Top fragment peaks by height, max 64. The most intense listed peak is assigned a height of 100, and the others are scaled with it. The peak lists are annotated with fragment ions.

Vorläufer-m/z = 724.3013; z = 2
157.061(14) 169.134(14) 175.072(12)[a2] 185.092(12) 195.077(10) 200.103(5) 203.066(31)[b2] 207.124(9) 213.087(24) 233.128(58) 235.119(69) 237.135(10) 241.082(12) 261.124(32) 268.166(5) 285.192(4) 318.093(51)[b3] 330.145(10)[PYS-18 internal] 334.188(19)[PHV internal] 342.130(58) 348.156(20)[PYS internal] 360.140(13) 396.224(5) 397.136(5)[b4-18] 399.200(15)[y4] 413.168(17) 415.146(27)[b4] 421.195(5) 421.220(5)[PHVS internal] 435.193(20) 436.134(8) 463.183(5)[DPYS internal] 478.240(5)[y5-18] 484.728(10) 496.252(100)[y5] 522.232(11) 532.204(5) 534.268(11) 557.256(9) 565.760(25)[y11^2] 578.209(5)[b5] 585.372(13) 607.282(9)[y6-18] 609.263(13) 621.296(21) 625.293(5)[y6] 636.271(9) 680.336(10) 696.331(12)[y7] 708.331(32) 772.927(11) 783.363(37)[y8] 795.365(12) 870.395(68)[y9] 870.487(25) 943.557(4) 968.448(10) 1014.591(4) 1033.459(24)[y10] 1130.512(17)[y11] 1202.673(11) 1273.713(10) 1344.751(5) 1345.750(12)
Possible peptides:
1. SDDPYSSAEPHVSG: 99%
Elemental formula: C60H86N16O26
Precursor mass error: -1.3 ppm
Bonds covered: 9 of 13
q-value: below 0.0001
Source protein: Transcription intermediary factor 1-beta (Trim28, Q62318)
Neutral mass: 1446.588 Da
Order taken from the database: S1-D2, H11-G14

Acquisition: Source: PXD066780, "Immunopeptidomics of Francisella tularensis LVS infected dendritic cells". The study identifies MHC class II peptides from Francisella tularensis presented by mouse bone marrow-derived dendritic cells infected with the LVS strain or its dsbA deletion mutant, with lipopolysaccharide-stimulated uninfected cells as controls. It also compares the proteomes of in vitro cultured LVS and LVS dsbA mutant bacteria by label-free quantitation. No protease was used to prepare these peptides. Mass spectrometer used: Q Exactive.